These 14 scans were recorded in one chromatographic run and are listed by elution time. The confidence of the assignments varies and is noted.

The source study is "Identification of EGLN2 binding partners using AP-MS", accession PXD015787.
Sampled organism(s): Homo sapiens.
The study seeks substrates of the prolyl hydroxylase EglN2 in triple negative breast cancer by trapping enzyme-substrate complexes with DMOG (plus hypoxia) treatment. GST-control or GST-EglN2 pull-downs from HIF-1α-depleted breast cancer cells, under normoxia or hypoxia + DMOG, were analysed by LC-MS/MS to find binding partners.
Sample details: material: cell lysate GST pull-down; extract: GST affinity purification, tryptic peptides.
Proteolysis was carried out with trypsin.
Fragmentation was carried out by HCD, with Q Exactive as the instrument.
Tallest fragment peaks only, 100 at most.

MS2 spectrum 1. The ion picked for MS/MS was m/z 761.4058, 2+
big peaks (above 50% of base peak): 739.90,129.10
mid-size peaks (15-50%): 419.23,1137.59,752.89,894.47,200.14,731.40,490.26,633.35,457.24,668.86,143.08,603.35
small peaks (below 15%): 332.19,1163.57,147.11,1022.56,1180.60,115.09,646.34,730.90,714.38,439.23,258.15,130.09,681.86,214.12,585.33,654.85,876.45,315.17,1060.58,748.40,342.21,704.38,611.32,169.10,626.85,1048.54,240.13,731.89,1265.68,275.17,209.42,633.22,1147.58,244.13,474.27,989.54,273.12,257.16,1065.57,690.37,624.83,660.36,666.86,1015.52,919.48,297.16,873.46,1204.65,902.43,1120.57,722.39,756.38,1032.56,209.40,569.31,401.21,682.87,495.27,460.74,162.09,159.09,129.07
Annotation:
147.11,y1+ +K
275.17,y2+ +Q
332.19,y3+ +G
419.23,y4+ +S
490.26,y5+ +A
603.35,y6+ +L
731.40,y7+ +Q
894.47,y8+ +Y
1065.57,y9+ +K(carb)
1180.60,y10+ +D
654.85,y11++ +K
690.37,y12++ +A
143.08,b2+ +AA
214.12,b3+ +A
342.21,b4+ +K
457.24,b5+ +D
1032.56,b9+
129.10,y1-H2O+
130.09,y1-NH3+
257.16,y2-H2O+
258.15,y2-NH3+
315.17,y3-NH3+
401.21,y4-H2O+
585.33,y6-H2O+
714.38,y7-NH3+
876.45,y8-H2O+
1048.54,y9-NH3+
1163.57,y10-NH3+
646.34,y11-NH3++
681.86,y12-NH3++
439.23,b5-H2O+
902.43,b8-NH3+
1015.52,b9-NH3+
115.09,a2+
752.89,precursor-NH3++
200.14,int AK
244.13,int KD
273.12,int SGQ
Candidates:
1. AAAKDK(carb)YQLASGQK, probability 0.90

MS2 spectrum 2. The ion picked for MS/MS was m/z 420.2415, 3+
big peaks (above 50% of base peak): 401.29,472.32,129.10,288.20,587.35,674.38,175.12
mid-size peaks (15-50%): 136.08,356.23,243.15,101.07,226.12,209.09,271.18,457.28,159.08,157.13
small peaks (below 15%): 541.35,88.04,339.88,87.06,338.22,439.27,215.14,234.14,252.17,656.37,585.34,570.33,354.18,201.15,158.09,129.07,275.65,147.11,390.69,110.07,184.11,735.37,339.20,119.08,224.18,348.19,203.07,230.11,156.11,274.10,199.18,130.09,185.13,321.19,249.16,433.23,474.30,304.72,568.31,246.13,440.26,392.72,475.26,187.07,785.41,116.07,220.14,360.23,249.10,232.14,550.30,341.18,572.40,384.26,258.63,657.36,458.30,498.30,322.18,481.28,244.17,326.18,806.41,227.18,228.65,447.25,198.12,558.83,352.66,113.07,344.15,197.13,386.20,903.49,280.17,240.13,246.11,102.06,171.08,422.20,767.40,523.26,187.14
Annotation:
175.12,y1+ +R
288.20,y2+ +L
401.29,y3+ +I
201.15,y3++
472.32,y4+ +A
587.35,y5+ +N(deam)
674.38,y6+ +S
903.49,y8+ +TQ
243.15,b2+ +NK
356.23,b3+ +I
457.28,b4+ +T
585.34,b5+ +Q
158.09,y1-NH3+
271.18,y2-NH3+
384.26,y3-NH3+
570.33,y5-NH3+
656.37,y6-H2O+
657.36,y6-NH3+
785.41,y7-NH3+
392.72,y7-H2O++
226.12,b2-NH3+
113.07,b2-H2O++
338.22,b3-H2O+
339.20,b3-NH3+
439.27,b4-H2O+
220.14,b4-H2O++
568.31,b5-NH3+
87.06,a1+
157.13,int AI-CO
159.08,int N(deam)A-CO
185.13,int AI
187.07,int N(deam)A
187.14,int IT-CO
197.13,int IT-H2O
199.18,int IL-CO
203.07,int SN(deam)
215.14,int IT
227.18,int IL
230.11,int TQ
274.10,int SN(deam)A
101.07,imm Q
Candidates:
1. NKITQSN(deam)AILR, probability 0.99

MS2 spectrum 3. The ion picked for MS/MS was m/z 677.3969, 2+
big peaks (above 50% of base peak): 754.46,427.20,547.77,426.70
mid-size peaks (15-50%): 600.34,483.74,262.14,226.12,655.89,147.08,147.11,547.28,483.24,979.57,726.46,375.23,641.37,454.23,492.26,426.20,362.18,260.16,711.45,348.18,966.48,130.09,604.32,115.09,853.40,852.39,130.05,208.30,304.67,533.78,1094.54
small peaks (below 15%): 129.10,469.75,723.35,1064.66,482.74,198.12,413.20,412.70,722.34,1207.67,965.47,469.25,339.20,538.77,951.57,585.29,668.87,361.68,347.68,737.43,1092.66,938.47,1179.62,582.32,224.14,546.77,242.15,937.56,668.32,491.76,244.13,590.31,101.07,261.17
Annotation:
147.11,y1+ +K
262.14,y2+ +D
375.23,y3+ +I
600.34,y5+ +PQ
641.37,b5+
754.46,b6+ +I
979.57,b8+ +PQ
1092.66,b9+ +I
1207.67,b10+ +D
129.10,y1-H2O+
130.09,y1-NH3+
244.13,y2-H2O+
726.46,a6+
1064.66,a9+
339.20,int IPQ
454.23,int PQID
101.07,imm Q
Candidates:
1. K(carb)RIEAIPQIDK, probability 0.75

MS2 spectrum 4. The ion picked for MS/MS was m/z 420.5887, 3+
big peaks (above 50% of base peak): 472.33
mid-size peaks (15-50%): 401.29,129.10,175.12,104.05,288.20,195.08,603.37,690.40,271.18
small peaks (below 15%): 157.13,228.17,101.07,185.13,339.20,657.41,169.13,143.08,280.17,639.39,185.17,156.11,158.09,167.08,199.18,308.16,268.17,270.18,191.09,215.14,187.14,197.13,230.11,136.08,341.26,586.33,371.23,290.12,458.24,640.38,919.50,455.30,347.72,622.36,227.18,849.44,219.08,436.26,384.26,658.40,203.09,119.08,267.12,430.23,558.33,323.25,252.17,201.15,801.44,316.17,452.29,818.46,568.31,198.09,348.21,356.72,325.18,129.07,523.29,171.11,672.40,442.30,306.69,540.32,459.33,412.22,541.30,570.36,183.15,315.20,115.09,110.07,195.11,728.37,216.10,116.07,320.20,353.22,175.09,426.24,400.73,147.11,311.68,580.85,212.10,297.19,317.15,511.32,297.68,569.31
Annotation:
175.12,y1+ +R
288.20,y2+ +I
401.29,y3+ +I
201.15,y3++
472.33,y4+ +A
603.37,y5+ +M
690.40,y6+ +S
818.46,y7+ +Q
919.50,y8+ +T
580.85,y10++ +KL
228.17,b2+ +VK
341.26,b3+ +L
442.30,b4+ +T
570.36,b5+ +Q
158.09,y1-NH3+
271.18,y2-NH3+
384.26,y3-NH3+
455.30,y4-NH3+
801.44,y7-NH3+
400.73,y7-H2O++
323.25,b3-H2O+
639.39,b6-H2O+
320.20,b6-H2O++
157.13,int AI-CO
175.09,int MA-CO
185.13,int AI
187.14,int LT-CO
191.09,int SM-CO
197.13,int LT-H2O
198.09,int QS-H2O
199.18,int II-CO
203.09,int MA
212.10,int TQ-H2O
215.14,int LT
216.10,int QS
219.08,int SM
227.18,int II
230.11,int TQ
290.12,int SMA
316.17,int MAI
317.15,int TQS
430.23,int LTQS
101.07,imm Q
104.05,imm M
Candidates:
1. VKLTQSMAIIR, probability 0.99

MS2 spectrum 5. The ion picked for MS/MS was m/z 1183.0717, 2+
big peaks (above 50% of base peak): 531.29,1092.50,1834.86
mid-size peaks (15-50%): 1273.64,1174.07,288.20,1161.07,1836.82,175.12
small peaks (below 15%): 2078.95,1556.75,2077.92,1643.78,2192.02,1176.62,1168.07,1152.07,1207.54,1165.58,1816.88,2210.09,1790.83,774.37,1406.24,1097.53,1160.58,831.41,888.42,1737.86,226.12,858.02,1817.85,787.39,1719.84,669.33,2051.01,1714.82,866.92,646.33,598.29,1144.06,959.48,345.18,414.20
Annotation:
175.12,y1+ +R
288.20,y2+ +L
531.29,y5+ +GGE
774.37,y7+ +QD
888.42,y9+ +GG
1092.50,y11+ +GF
1207.54,y12+ +D
787.39,y15++ +PLR
345.18,b4+
1273.64,b13+
1719.84,b18+
1834.86,b19+ +D
2077.92,b22+ +GGE
1556.75,y15-NH3+
1643.78,y16-NH3+
1714.82,y17-NH3+
226.12,b3-H2O+
414.20,b5-H2O+
1817.85,b19-NH3+
1174.07,precursor-H2O++
Candidates:
1. ATATSTTASPLRDGFGGQDGGELR, probability 0.90

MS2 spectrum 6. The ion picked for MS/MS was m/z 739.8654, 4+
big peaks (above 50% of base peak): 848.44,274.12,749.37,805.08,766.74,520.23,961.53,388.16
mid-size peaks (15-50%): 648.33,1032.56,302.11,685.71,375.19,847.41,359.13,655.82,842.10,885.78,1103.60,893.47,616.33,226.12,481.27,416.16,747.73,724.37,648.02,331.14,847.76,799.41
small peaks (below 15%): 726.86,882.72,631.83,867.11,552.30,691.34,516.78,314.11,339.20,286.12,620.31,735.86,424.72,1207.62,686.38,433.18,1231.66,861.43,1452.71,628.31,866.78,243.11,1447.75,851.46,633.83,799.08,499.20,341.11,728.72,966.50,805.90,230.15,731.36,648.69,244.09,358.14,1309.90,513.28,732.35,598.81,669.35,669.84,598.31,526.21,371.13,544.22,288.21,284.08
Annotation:
520.23,y4+
648.33,y5+ +K
749.37,y6+ +T
375.19,y6++
848.44,y7+ +V
424.72,y7++
961.53,y8+ +L
481.27,y8++
1032.56,y9+ +A
516.78,y9++
1103.60,y10+ +A
552.30,y10++
1231.66,y12+ +GA
616.33,y12++
1447.75,y14+ +SE
724.37,y14++
893.47,y17++ +PLQ
648.02,y18+++ +R
685.71,y19+++ +L
728.72,y20+++ +E
747.73,y21+++ +G
766.74,y22+++ +G
805.08,y23+++ +D
847.76,y24+++ +Q
866.78,y25+++ +G
885.78,y26+++ +G
302.11,b3+ +D(-h2o)GF
359.13,b4+ +G
416.16,b5+ +G
544.22,b6+ +Q
731.36,y6-H2O+
732.35,y6-NH3+
526.21,b6-H2O+
274.12,a3+
331.14,a4+
388.16,a5+
230.15,int TK
243.11,int GGQ
244.09,int QD
339.20,int PLQ
358.14,int GGQD
Candidates:
1. D(-h2o)GFGGQDGGELRPLQSEGAAALVTKGC(cam)QR, probability 0.80

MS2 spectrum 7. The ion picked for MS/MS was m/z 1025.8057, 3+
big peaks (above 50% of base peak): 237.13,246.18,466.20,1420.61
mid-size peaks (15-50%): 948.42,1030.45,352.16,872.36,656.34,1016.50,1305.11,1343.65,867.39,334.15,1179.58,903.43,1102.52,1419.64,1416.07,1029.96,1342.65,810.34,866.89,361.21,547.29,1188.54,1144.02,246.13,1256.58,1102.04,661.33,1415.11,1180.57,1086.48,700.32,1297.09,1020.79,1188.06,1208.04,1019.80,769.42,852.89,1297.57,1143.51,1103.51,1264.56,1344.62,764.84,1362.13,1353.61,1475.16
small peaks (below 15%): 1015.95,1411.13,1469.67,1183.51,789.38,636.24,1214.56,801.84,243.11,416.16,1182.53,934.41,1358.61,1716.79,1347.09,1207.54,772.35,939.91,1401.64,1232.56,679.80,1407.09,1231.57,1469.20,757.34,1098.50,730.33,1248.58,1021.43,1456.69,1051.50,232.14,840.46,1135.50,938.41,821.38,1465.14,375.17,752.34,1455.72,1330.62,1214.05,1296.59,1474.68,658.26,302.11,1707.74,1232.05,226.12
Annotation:
246.18,y2+ +VK
361.21,y3+ +D
547.29,y4+ +W
661.33,y5+ +N
789.38,y6+ +Q
903.43,y7+ +N
1016.50,y8+ +L
1179.58,y9+ +Y
1342.65,y10+ +Y
1455.72,y11+ +I
1716.79,y13+ +TC(cam)
1102.04,y17++
1188.06,y19++ +GD
1256.58,y20++ +H
1305.11,y21++ +P
1362.13,y22++ +N
1419.64,y23++ +D
237.13,b2+ +HV
352.16,b3+ +D
466.20,b4+ +N
700.32,b6+ +PH
757.34,b7+ +G
872.36,b8+ +D
1358.61,b12+
679.80,b12++
730.33,b13++ +T
810.34,b14++ +C(cam)
866.89,b15++ +I
948.42,b16++ +Y
1029.96,b17++ +Y
1086.48,b18++ +L
1143.51,b19++ +N
1207.54,b20++ +Q
1264.56,b21++ +N
1415.11,b23++ +WD
772.35,y6-NH3+
1296.59,y21-NH3++
1353.61,y22-NH3++
1411.13,y23-NH3++
334.15,b3-H2O+
939.91,b16-NH3++
1021.43,b17-NH3++
1019.80,precursor-NH3+++
243.11,int NQ
302.11,int WD
375.17,int C(cam)IT
416.16,int NWD
867.39,b15++ 13C
1030.45,b17++ 13C
1144.02,b19++ 13C
1208.04,b20++ 13C
1297.09,y21-NH3++ 13C
1343.65,y10+ 13C
Candidates:
1. HVDNPHGDGRC(cam)ITC(cam)IYYLNQNWDVK picked at isotope +1, probability 0.99

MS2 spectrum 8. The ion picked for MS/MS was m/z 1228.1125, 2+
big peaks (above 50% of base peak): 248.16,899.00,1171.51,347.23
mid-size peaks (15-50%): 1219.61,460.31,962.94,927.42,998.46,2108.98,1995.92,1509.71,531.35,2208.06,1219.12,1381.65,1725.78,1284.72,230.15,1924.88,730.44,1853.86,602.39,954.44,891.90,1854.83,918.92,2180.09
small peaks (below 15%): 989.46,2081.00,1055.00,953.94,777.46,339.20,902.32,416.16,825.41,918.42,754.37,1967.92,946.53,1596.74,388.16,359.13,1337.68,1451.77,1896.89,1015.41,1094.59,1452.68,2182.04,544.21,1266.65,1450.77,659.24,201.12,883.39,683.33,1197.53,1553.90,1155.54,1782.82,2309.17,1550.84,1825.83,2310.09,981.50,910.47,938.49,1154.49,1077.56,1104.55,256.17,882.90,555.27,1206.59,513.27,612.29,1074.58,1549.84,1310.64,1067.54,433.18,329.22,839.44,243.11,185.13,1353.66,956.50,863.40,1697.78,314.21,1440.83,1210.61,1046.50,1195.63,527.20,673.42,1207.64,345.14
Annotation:
248.16,y2+ +TK
347.23,y3+ +V
460.31,y4+ +L
531.35,y5+ +A
602.39,y6+ +A
673.42,y7+ +A
730.44,y8+ +G
946.53,y10+ +SE
1074.58,y11+ +Q
1284.72,y13+ +PL
1440.83,y14+ +R
1553.90,y15+ +L
777.46,y15++
899.00,y18++ +GGE
956.50,y19++ +D
1077.56,y22++ +GGQ
359.13,b4+
416.16,b5+ +G
544.21,b6+ +Q
659.24,b7+ +D
902.32,b10+ +GGE
1015.41,b11+ +L
1171.51,b12+ +R
1381.65,b14+ +PL
1509.71,b15+ +Q
1596.74,b16+ +S
1725.78,b17+ +E
863.40,b17++
1782.82,b18+ +G
891.90,b18++
1853.86,b19+ +A
927.42,b19++
1924.88,b20+ +A
962.94,b20++
1995.92,b21+ +A
998.46,b21++
2108.98,b22+ +L
1055.00,b22++
2208.06,b23+ +V
1104.55,b23++
230.15,y2-H2O+
329.22,y3-H2O+
1154.49,b12-NH3+
882.90,b18-H2O++
883.39,b18-NH3++
918.42,b19-H2O++
918.92,b19-NH3++
953.94,b20-H2O++
954.44,b20-NH3++
989.46,b21-H2O++
1046.50,b22-NH3++
388.16,a5+
1353.66,a14+
1697.78,a17+
1896.89,a20+
1967.92,a21+
2081.00,a22+
1219.12,precursor-H2O++
1219.61,precursor-NH3++
185.13,int AL
201.12,int VT
243.11,int GGQ
256.17,int AAL
314.21,int LVT
339.20,int PLQ
345.14,int QSE
555.27,int PLQSE
Candidates:
1. D(-h2o)GFGGQDGGELRPLQSEGAAALVTK, probability 0.85

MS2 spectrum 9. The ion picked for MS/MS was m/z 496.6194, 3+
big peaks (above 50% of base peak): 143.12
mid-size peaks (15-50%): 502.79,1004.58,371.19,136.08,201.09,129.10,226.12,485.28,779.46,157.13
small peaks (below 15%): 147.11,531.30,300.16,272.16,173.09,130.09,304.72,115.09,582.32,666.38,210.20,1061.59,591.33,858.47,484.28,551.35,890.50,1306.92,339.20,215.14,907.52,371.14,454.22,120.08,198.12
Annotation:
147.11,y1+ +K
551.35,y4+ +KYL
666.38,y5+ +D
779.46,y6+ +I
907.52,y7+ +Q
1004.58,y8+ +P
502.79,y8++
300.16,b2+ +(cam)-IE
371.19,b3+ +A
484.28,b4+ +I
129.10,y1-H2O+
130.09,y1-NH3+
890.50,y7-NH3+
143.12,a1+
272.16,a2+
173.09,int EA-CO
198.12,int PQ-CO
201.09,int EA
226.12,int PQ
339.20,int IPQ
582.32,int PQIDK
136.08,imm Y
Candidates:
1. (cam)-IEAIPQIDKYLK, probability 0.65
2. IE(cam)AIPQIDKYLK, probability 0.05
These differ only in where the modification sits.

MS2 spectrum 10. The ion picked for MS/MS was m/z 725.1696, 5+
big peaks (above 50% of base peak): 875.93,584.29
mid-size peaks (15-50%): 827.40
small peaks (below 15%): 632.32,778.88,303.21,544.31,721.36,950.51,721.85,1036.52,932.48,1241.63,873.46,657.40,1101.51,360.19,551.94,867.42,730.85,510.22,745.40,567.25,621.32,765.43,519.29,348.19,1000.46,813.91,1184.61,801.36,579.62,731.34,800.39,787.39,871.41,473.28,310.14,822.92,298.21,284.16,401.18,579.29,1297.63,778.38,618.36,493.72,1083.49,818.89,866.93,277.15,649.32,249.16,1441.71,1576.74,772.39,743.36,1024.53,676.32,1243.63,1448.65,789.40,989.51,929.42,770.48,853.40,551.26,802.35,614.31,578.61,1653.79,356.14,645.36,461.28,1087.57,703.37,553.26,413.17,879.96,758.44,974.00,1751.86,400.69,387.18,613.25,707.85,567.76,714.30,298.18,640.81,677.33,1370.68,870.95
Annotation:
303.21,y2+ +KR
519.29,y4+ +SE
618.36,y5+ +V
765.43,y6+ +F
950.51,y8+ +GQ
1087.57,y9+ +H
1184.61,y10+ +P
1241.63,y11+ +G
621.32,y11++
1370.68,y12+ +E
1441.71,y13+ +A
721.36,y13++
778.88,y14++ +D
1653.79,y15+ +P
827.40,y15++
551.94,y15+++
875.93,y16++ +P
584.29,y16+++
932.48,y17++ +L
1024.53,y19++ +AL
614.31,b6+
743.36,b7+ +E
800.39,b8+ +G
400.69,b8++
871.41,b9+ +A
1000.46,b10+ +E
1101.51,b11+ +T
551.26,b11++
1297.63,b13+ +PV
649.32,b13++
730.85,b14++ +Y
787.39,b15++ +L
822.92,b16++ +A
677.33,y12-NH3++
818.89,y15-NH3++
866.93,y16-H2O++
867.42,y16-NH3++
284.16,b3-NH3+
853.40,b9-H2O+
1083.49,b11-H2O+
640.81,b13-NH3++
778.38,b15-H2O++
813.91,b16-H2O++
870.95,b17-NH3++
772.39,a8+
249.16,int YL-CO
277.15,int YL
298.18,int TPV
298.21,int LAL
310.14,int PPD
348.19,int YLA
356.14,int PEE
360.19,int PVY
413.17,int PEEG
461.28,int YLAL
473.28,int PVYL
510.22,int PPDAE
544.31,int PVYLA
613.25,int PEEGAE
657.40,int PVYLAL
Candidates:
1. ATKSPEEGAETPVYLALLPPDAEGPHGQFVSEKR picked at isotope +1, probability 0.99

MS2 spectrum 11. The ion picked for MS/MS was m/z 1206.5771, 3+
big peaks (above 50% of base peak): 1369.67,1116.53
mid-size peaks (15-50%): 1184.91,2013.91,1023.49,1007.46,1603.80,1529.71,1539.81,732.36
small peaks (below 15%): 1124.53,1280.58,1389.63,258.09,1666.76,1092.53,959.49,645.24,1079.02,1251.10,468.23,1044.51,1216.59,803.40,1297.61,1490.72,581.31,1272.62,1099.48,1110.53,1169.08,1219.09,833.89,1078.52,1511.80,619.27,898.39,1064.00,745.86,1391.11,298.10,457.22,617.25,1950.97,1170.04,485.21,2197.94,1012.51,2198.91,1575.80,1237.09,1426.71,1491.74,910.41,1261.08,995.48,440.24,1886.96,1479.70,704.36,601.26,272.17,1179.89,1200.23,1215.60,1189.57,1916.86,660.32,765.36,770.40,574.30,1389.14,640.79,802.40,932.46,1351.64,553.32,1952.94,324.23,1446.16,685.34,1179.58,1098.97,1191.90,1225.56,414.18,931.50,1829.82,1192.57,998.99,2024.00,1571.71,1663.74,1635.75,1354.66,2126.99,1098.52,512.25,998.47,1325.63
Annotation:
272.17,y2+ +PR
574.30,y6+
732.36,y8+ +SA
803.40,y9+ +A
1116.53,y12+ +PSE
1215.60,y13+ +V
1272.62,y14+ +G
1369.67,y15+ +P
685.34,y15++
1529.71,y16+ +C(cam)
765.36,y16++
1666.76,y17+ +H
833.89,y17++
1829.82,y18+ +Y
1916.86,y19+ +S
2013.91,y20+ +P
1007.46,y20++
2126.99,y21+ +L
1064.00,y21++
1169.08,y23++ +PL
1297.61,y25++ +PC(cam)
660.32,b6+
910.41,b8+ +SY
1023.49,b9+ +L
512.25,b9++
1280.58,b11+ +PC(cam)
640.79,b11++
1490.72,b13+ +PL
745.86,b13++
1603.80,b14+ +L
802.40,b14++
1950.97,b17+ +PSY
1044.51,b18++ +H
1124.53,b19++ +C(cam)
1251.10,b22++ +PGV
1098.52,y12-H2O+
959.49,b9-CH4SO+
1216.59,b11-CH4SO+
1539.81,b14-CH4SO+
1886.96,b17-CH4SO+
2024.00,b18-CH4SO+
1192.57,b21-H2O++
1575.80,a14+
1184.91,precursor-CH4SO+++
1200.23,precursor-H2O+++
258.09,int PC(cam)
298.10,int HC(cam)
324.23,int PLL
414.18,int C(cam)PGV
468.23,int LPC(cam)P
581.31,int PC(cam)PLL
Candidates:
1. ARM(ox)GVESYLPC(cam)PLLPSYHC(cam)PGVPSEASAGSGTPR picked at isotope +1, probability 0.99

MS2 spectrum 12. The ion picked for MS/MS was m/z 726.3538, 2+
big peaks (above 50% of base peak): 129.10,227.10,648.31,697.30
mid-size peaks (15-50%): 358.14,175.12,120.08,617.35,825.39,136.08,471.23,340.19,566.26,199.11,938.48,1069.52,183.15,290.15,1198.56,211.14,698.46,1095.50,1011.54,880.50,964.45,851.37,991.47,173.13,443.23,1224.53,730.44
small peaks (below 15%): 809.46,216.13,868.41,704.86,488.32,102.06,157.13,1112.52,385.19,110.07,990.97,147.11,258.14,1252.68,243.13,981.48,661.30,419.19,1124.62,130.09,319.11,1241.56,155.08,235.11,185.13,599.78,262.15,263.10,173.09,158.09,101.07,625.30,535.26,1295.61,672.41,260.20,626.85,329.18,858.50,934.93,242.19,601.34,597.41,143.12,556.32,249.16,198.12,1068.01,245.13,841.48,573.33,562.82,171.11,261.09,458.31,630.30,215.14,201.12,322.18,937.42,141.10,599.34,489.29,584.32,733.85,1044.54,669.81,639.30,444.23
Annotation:
175.12,y1+ +R
290.15,y2+ +D
419.19,y3+ +E
566.26,y4+ +F
697.30,y5+ +M
868.41,y6+ +K(carb)
981.48,y7+ +L
1112.52,y8+ +M
1241.56,y9+ +E
669.81,y10++ +P
211.14,b2+ +LP
340.19,b3+ +E
471.23,b4+ +M
584.32,b5+ +L
639.30,b10++
158.09,y1-NH3+
851.37,y6-NH3+
964.45,y7-NH3+
1095.50,y8-NH3+
1224.53,y9-NH3+
661.30,y10-NH3++
322.18,b3-H2O+
630.30,b10-H2O++
183.15,a2+
443.23,a4+
556.32,a5+
358.14,int PEM
102.06,imm E
120.08,imm F
Candidates:
1. LPEMLK(carb)MFEDR, probability 0.85

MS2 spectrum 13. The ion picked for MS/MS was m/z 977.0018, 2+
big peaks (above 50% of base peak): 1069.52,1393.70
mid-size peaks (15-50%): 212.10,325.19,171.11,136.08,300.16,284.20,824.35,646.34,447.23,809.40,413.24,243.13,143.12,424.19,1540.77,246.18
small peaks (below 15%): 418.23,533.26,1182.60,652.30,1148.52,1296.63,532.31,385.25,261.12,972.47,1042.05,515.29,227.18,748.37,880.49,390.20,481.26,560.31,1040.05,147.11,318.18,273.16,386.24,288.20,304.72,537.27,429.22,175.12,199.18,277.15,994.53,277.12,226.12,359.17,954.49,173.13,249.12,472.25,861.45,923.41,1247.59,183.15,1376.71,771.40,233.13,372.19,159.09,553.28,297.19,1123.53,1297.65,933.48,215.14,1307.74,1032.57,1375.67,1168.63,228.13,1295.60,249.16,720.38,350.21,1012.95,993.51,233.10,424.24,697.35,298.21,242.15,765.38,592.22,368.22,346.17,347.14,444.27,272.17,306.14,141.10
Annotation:
147.11,y1+ +K
246.18,y2+ +V
418.23,y4+ +GD
533.26,y5+ +D
646.34,y6+ +I
809.40,y7+ +Y
972.47,y8+ +Y
1069.52,y9+ +P
1182.60,y10+ +L
1393.70,y12+ +PN
697.35,y12++
1540.77,y13+ +F
171.11,b2+ +LG
284.20,b3+ +L
413.24,b4+ +E
560.31,b5+ +F
771.40,b7+ +PN
1375.67,y12-H2O+
143.12,a2+
385.25,a4+
532.31,a5+
212.10,int PN
215.14,int LE-CO
228.13,int NL
233.13,int PY-CO
243.13,int LE
249.12,int EF-CO
249.16,int YI-CO
261.12,int PY
277.12,int EF
277.15,int YI
300.16,int GLE
325.19,int PNL
359.17,int FPN
372.19,int LEF-H2O
390.20,int LEF
424.19,int PYY
447.23,int GLEF
472.25,int FPNL
537.27,int LPYY
652.30,int PYYID
748.37,int PNLPYY
136.08,imm Y
Candidates:
1. LGLEFPNLPYYIDGDVK, probability 0.99

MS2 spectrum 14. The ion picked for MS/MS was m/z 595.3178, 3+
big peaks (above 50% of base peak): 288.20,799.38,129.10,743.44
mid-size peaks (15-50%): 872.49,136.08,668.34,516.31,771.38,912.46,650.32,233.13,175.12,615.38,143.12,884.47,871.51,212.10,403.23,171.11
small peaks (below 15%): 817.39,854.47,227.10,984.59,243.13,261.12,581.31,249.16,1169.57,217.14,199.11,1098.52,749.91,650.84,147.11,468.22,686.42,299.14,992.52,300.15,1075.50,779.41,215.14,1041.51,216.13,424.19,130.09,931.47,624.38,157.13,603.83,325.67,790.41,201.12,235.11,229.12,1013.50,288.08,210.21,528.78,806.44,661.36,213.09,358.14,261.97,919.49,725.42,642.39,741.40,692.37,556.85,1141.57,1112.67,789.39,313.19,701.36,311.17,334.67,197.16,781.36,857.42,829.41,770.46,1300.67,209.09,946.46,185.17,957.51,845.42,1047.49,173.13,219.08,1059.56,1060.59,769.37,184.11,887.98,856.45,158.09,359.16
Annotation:
175.12,y1+ +R
288.20,y2+ +I
403.23,y3+ +D
516.31,y4+ +L
615.38,y5+ +V
686.42,y6+ +A
743.44,y7+ +G
872.49,y8+ +E
749.91,y14++
468.22,b4+
581.31,b5+ +I
668.34,b6+ +S
334.67,b6++
799.38,b7+ +M
912.46,b8+ +L
1041.51,b9+ +E
1098.52,b10+ +G
1169.57,b11+ +A
158.09,y1-NH3+
725.42,y7-H2O+
854.47,y8-H2O+
741.40,y14-NH3++
650.32,b6-H2O+
325.67,b6-H2O++
781.36,b7-H2O+
771.38,a7+
884.47,a8+
1141.57,a11+
143.12,int AV-CO
171.11,int AV
173.13,int IS-CO
201.12,int IS
215.14,int LE-CO
219.08,int SM
229.12,int LD
243.13,int LE
300.15,int LEG
Candidates:
1. ERAE(-h2o)ISMLEGAVLDIR, probability 0.35
2. ERAEIS(-h2o)MLEGAVLDIR, probability 0.30
3. E(-h2o)RAEISMLEGAVLDIR, probability 0.25
These differ only in where the modification sits.